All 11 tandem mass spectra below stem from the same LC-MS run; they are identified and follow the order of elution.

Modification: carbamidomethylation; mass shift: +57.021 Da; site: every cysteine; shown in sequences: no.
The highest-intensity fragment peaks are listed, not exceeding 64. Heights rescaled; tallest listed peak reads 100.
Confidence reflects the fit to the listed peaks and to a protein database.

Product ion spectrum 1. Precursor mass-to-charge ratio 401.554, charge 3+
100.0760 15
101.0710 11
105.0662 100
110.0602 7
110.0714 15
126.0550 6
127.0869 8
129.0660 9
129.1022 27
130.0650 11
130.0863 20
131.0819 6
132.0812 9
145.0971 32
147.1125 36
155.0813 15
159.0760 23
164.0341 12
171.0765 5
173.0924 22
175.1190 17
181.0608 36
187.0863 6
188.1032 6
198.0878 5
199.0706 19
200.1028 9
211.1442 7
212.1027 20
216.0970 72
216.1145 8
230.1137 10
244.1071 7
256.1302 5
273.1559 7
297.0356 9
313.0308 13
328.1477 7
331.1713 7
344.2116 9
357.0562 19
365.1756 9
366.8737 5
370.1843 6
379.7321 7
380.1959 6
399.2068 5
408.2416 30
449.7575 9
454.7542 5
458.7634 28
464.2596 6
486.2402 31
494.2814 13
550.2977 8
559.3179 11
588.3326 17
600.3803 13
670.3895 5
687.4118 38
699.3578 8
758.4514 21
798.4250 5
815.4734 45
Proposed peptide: SQATGASSRPIK
Conf.: confident, 99%
Modified residues: none
Theoretical neutral mass: 1201.6415 Da
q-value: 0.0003
Protein match: Serotransferrin (LOC106599563, A0A1S3R1U4)
Annotated peaks:
b2+	216.10
y8+	815.47
y6+	687.41
y1+	147.11
y8++	408.24
y9++	458.76
y1-H2O+	129.10
y7+	758.45
y1-NH3+	130.09
internal-ATG-H2O	212.10
b2-NH3+	199.07
y5+	600.38
y10++	494.28
imm. Q	101.07
internal-ATG	230.11
y6++	344.21
y9-H2O++	449.76
y7++	379.73
internal-SSR	331.17
a2+	188.10
b2-H2O+	198.09
y6-NH3+	670.39

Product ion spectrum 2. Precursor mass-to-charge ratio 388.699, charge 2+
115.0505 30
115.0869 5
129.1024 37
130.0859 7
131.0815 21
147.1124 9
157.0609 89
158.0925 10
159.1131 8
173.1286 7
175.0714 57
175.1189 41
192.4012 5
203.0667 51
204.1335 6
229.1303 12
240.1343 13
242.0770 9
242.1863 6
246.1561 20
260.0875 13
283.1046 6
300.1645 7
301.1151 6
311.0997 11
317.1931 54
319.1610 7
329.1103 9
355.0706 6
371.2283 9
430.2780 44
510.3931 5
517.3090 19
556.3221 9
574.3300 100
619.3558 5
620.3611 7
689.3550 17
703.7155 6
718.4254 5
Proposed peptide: SDGSLAAR
Conf.: confident, 99%
Modified residues: none
Theoretical neutral mass: 775.3824 Da
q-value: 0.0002
Protein match: Biotinidase (LOC106570600, A0A1S3M651)
Annotated peaks:
y6+	574.33
a2+	175.07
y3+	317.19
b2+	203.07
y4+	430.28
y1+	175.12
y2+	246.16
y5+	517.31
y7+	689.36
b3+	260.09
y2-NH3+	229.13
y1-NH3+	158.09
y6-H2O+	556.32
b4-H2O+	329.11
b3-H2O+	242.08
y3-NH3+	300.16

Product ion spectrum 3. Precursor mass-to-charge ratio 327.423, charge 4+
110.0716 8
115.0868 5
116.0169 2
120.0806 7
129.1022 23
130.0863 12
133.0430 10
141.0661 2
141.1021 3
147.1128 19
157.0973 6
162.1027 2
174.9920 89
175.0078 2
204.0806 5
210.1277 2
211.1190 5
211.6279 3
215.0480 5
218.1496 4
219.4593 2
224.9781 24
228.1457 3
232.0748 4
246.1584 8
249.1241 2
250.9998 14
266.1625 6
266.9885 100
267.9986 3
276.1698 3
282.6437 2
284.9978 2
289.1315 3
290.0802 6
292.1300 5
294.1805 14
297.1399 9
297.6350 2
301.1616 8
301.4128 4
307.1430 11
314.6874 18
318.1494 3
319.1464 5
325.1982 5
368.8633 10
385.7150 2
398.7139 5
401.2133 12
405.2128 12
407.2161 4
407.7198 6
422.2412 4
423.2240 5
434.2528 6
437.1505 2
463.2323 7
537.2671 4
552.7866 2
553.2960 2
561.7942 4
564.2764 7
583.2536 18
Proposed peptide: SPARPPHTGVCK
Conf.: confident, 99%
Modified residues: only the fixed ones
Theoretical neutral mass: 1305.6612 Da
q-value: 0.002
Protein match: Cysteine-rich motor neuron 1 protein (LOC106613828, A0A1S3T5U8)
Annotated peaks:
y1-H2O+	129.10
y1+	147.11
y1-NH3+	130.09
y2+	307.14
imm. C(cam)	133.04
b9+++	301.16
imm. H	110.07
y5+	564.28
y4+	463.23
a2+	157.10
y11+++	407.22
y10++	561.79
y2-H2O+	289.13
y10-H2O++	552.79
y5++	282.64

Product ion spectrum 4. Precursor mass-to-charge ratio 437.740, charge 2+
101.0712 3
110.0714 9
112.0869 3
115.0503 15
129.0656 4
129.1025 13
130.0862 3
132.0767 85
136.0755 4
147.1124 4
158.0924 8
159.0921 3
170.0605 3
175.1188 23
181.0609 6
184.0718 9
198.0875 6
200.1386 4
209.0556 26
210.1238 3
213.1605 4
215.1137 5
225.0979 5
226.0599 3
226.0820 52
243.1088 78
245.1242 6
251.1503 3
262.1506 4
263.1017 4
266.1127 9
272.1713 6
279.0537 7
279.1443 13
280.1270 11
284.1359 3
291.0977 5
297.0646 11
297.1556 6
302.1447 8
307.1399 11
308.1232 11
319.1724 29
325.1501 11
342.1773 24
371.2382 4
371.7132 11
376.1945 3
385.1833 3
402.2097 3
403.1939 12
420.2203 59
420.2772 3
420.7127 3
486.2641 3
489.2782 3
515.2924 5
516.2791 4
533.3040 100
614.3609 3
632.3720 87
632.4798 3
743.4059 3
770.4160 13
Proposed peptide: NQVLTGSR
Conf.: confident, 99%
Modified residues: none
Theoretical neutral mass: 873.4668 Da
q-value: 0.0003
Protein match: C3/C5 convertase (LOC106602980, A0A1S3RH23)
Annotated peaks:
y5+	533.30
y6+	632.37
b2+	243.11
y4+	420.22
b2-NH3+	226.08
y3+	319.17
b3+	342.18
y1+	175.12
y4-NH3+	403.19
y7-H2O++	371.71
b3-NH3+	325.15
y3-NH3+	302.14
y1-NH3+	158.09
y2-NH3+	245.12
a2+	215.11
y5-H2O+	515.29
b2-H2O+	225.10
y5-NH3+	516.28
internal-VL	213.16
y2+	262.15
imm. Q	101.07
y7-NH3+	743.41
imm. R-NH3	112.09
y4-H2O+	402.21
y6-H2O+	614.36

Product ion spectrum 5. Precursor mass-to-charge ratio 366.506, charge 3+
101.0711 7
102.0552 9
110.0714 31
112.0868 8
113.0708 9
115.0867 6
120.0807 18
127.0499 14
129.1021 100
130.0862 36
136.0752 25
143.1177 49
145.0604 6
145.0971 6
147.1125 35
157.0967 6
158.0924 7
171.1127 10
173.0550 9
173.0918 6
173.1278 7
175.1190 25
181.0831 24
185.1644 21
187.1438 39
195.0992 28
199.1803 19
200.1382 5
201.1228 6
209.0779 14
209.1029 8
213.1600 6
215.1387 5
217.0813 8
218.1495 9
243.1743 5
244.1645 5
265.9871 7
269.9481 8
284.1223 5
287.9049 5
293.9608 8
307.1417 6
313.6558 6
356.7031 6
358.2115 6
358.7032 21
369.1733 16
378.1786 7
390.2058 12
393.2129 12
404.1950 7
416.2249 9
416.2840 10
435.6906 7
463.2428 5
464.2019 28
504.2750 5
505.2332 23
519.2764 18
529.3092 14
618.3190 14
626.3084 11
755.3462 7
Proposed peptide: AVGDEYRCK
Conf.: confident, 99%
Modified residues: only the fixed ones
Theoretical neutral mass: 1096.4971 Da
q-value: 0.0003
Annotated peaks:
y1-H2O+	129.10
a2+	143.12
y1-NH3+	130.09
y1+	147.11
y7++	464.20
imm. Y	136.08
y5-H2O++	369.17
y4+	626.31
b2+	171.11
imm. E	102.06
imm. R-NH3	112.09
y5++	378.18
y5+	755.35
y6++	435.69
y4++	313.66
y2+	307.14
a3+	200.14
y3+	463.24

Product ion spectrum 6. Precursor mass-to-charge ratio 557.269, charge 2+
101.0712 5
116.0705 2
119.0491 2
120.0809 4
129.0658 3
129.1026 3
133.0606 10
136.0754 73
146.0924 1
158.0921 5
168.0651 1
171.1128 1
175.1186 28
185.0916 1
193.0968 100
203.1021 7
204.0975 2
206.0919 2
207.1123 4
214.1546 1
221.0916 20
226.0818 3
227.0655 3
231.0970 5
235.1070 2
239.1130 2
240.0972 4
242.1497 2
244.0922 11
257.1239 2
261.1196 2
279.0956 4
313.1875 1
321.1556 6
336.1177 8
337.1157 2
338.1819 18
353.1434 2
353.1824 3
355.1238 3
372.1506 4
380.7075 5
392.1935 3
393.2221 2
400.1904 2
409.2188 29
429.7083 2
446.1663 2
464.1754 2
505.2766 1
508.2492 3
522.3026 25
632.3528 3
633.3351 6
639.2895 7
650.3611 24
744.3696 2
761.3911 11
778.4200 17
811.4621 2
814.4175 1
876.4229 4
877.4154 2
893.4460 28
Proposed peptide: GYDQQLAYR
Conf.: confident, 99%
Modified residues: none
Theoretical neutral mass: 1112.5251 Da
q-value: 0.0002
Protein match: Complement C3 isoform X1 (LOC106564830, A0A1S3L7F1)
Annotated peaks:
a2+	193.10
imm. Y	136.08
y3+	409.22
y7+	893.45
y1+	175.12
y4+	522.30
y5+	650.36
b2+	221.09
y2+	338.18
y6+	778.42
y6-NH3+	761.39
internal-DQ	244.09
b3+	336.12
y5-NH3+	633.34
y2-NH3+	321.16
imm. Q	101.07
y1-NH3+	158.09
internal-DQQ	372.15
internal-YD	279.10
y7-NH3+	876.42
internal-AY-CO	207.11
y3-NH3+	392.19
internal-AY	235.11
internal-QL	242.15
b4-H2O+	446.17
b4+	464.18
internal-QQ	257.12
internal-QLA	313.19
y4-NH3+	505.28
internal-QL-CO	214.15

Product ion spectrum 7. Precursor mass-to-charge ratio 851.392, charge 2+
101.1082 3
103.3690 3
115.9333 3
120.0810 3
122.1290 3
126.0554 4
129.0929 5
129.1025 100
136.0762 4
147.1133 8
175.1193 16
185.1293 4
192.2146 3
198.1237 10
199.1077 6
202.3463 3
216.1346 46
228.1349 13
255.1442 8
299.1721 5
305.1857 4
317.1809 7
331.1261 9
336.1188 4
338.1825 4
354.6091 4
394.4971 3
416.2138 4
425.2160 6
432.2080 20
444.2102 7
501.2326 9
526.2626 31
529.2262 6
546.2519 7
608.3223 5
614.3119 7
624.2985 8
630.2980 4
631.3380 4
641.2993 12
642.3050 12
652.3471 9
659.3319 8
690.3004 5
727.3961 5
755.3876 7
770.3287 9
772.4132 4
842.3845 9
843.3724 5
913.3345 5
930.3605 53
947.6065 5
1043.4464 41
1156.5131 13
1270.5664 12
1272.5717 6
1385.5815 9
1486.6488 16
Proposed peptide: SKTDNLICEDTSYR
Conf.: confident, 99%
Modified residues: only the fixed ones
Theoretical neutral mass: 1700.7676 Da
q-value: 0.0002
Protein match: Apolipoprotein B-100 (apoba, A0A1S3SQ44)
Annotated peaks:
y7+	930.36
b2+	216.13
y8+	1043.45
y4+	526.26
b4+	432.21
y12+	1486.65
y1+	175.12
y9+	1156.51
internal-NL	228.13
y10+	1270.57
b6-NH3+	642.31
y5+	641.30
b2-H2O+	198.12
y6+	770.33
y11+	1385.58
internal-TDN	331.13
parent-H2O++	842.38
b6+	659.33
b5+	546.25
internal-TDNL	444.21
b3+	317.18
b7-NH3+	755.39
b5-NH3+	529.23
b2-NH3+	199.11
y3+	425.22
y7-NH3+	913.33
b3-H2O+	299.17
imm. Y	136.08
b7+	772.41
y2+	338.18
a6+	631.34
imm. K	101.11

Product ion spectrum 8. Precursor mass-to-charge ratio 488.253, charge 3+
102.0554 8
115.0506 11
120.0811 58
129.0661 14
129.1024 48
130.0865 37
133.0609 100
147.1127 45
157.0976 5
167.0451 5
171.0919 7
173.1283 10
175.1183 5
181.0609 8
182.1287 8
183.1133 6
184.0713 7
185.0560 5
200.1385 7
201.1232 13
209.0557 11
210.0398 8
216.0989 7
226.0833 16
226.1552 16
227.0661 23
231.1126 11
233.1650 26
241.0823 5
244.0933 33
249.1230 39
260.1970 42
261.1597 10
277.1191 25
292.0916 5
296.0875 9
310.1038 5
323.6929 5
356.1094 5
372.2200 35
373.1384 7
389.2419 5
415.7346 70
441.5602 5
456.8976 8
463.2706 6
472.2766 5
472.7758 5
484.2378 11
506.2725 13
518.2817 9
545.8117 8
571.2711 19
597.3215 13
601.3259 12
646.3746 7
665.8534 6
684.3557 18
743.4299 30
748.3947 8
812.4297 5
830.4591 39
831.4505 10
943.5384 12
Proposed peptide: DQEFISPKEEIK
Conf.: confident, 99%
Modified residues: none
Theoretical neutral mass: 1461.7351 Da
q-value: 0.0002
Protein match: LOW QUALITY PROTEIN: complement factor I (cfi, A0ABM3EF61)
Annotated peaks:
y7++	415.73
imm. F	120.08
y1-H2O+	129.10
y1+	147.11
y2+	260.20
internal-EF-CO	249.12
y7+	830.46
y1-NH3+	130.09
y6++	372.22
b2+	244.09
y6+	743.43
internal-FI-CO	233.17
internal-EF	277.12
b2-NH3+	227.07
b2-H2O+	226.08
internal-PK	226.16
internal-IS	201.12
internal-PKEEI	597.32
y8+	943.54
y10-H2O++	601.33
internal-PKEE	484.24
internal-FI	261.16
internal-IS-CO	173.13
y4+	518.28
y9++	545.81
imm. E	102.06
b3+	373.14
y5+	646.37
a2+	216.10
y11-NH3++	665.85
y8-H2O++	463.27
internal-IS-H2O	183.11
y3+	389.24
y8++ M+1	472.78
y8++	472.28
y5++	323.69
b3-NH3+	356.11

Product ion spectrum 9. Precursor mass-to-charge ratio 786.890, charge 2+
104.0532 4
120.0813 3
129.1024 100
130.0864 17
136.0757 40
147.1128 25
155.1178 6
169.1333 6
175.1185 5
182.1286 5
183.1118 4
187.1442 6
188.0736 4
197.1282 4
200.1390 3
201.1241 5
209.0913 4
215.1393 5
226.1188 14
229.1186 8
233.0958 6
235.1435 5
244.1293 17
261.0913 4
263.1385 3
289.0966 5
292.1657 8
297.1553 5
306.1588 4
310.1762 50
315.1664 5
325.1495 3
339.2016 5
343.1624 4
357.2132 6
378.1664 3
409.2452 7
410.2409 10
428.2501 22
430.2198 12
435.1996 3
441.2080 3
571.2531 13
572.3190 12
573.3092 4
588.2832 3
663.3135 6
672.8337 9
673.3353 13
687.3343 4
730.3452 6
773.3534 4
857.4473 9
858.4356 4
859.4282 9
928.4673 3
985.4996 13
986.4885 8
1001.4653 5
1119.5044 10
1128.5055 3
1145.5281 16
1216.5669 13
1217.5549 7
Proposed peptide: IDKACGAGLDYVYK
Conf.: confident, 99%
Modified residues: only the fixed ones
Theoretical neutral mass: 1571.7654 Da
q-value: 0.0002
Annotated peaks:
y1-H2O+	129.10
y2+	310.18
imm. Y	136.08
y1+	147.11
b4+	428.25
internal-DK	244.13
y1-NH3+	130.09
y10+	1145.53
y12++ M+1	673.34
y11+	1216.57
b5-NH3+	571.25
y9+	985.50
b4-H2O+	410.24
y7+	857.45
y12++	672.83
y2-H2O+	292.17
b2+	229.12
y3+	409.25
b3+	357.21
y13++	730.35
internal-DKA	315.17
b3-H2O+	339.20
b10+	1001.47
a2+	201.12
internal-YV-CO	235.14
internal-ACG	289.10
y5+	687.33
b8+	773.35
internal-KA	200.14
b5+	588.28
internal-YV	263.14
internal-DYV	378.17
y10-NH3+	1128.51

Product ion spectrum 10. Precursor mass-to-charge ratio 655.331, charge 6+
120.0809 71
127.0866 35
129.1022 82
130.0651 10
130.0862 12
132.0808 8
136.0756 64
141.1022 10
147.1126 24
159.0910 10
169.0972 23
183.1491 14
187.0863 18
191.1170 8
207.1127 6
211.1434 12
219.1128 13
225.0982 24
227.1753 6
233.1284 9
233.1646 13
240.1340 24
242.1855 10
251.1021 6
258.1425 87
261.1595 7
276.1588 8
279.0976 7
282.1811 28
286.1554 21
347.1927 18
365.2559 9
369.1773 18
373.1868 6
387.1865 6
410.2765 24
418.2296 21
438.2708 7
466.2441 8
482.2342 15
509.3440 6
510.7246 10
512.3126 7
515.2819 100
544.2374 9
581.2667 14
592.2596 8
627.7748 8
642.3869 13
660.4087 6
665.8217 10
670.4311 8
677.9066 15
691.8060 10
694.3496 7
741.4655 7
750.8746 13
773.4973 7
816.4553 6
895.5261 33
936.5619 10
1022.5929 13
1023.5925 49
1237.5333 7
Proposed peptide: SHKEPYYDYAGAFQCLKDGAGDVAFIKPLAVPAAEK
Conf.: fairly confident, 90%
Modified residues: only the fixed ones
Theoretical neutral mass: 3925.9349 Da
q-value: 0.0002
Annotated peaks:
y5+	515.28
y5++	258.14
y1-H2O+	129.10
imm. F	120.08
imm. Y	136.08
y9+	895.53
internal-PLA	282.18
internal-PAA	240.13
internal-KPLA	410.28
y1+	147.11
b2+	225.10
internal-PA	169.10
y4+	418.23
y3+	347.19
internal-PAAE	369.18
b4+	482.23
y13++	677.91
internal-PL-CO	183.15
internal-FI-CO	233.16
internal-AF	219.11
y12++	642.39
y1-NH3+	130.09
internal-PL	211.14
internal-LK	242.19
internal-PA-CO	141.10
b8++	510.72
b12++	691.81
b9++	592.26
y2+	276.16
b10++	627.77
internal-AF-CO	191.12
y10++	512.31
internal-YD	279.10
b22++	1237.53
internal-FI	261.16
internal-YD-CO	251.10

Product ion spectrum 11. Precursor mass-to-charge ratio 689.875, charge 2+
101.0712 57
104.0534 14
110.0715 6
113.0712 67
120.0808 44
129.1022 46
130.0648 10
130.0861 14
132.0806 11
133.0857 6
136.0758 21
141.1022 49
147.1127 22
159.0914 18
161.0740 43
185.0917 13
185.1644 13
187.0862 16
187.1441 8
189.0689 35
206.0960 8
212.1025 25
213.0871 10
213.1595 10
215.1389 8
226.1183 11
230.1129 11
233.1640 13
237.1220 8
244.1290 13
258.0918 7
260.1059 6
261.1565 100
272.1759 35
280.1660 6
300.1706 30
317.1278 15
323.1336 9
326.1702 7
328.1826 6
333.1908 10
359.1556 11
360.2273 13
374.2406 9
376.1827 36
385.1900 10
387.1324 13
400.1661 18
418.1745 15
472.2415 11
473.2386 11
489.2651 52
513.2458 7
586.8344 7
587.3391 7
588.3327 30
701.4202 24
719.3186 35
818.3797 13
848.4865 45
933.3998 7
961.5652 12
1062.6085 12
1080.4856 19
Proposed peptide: GMQTLFLVLDNK
Conf.: confident, 99%
Modified residues: none
Theoretical neutral mass: 1377.7326 Da
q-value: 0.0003
Protein match: ferroxidase (f5, A0A1S3NXF1)
Annotated peaks:
y2+	261.16
imm. Q	101.07
y4+	489.27
y1-H2O+	129.10
y7+	848.49
imm. F	120.08
a2+	161.07
y3+	376.18
b2+	189.07
y5+	588.33
internal-QT-H2O	212.10
y6+	701.42
y1+	147.11
b4-H2O+	400.17
b4+	418.17
b3+	317.13
imm. M	104.05
y1-NH3+	130.09
internal-LV-CO	185.16
internal-FLV	360.23
y2-NH3+	244.13
y8+	961.57
y9+	1062.61
internal-QT	230.11
y3-NH3+	359.16
y4-NH3+	472.24
internal-LV	213.16
internal-LFL	374.24
internal-TL-CO	187.14
internal-TL	215.14
y10-H2O++ M+1	587.34
b5-H2O+	513.25
y10-H2O++	586.83
internal-MQ	260.11

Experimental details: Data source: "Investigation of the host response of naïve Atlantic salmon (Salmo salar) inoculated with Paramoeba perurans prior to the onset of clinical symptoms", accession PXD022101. Material from Salmo salar was analysed. Sample details: material: blood serum. Protease used: trypsin. Spectra from Q Exactive, fragmentation method HCD.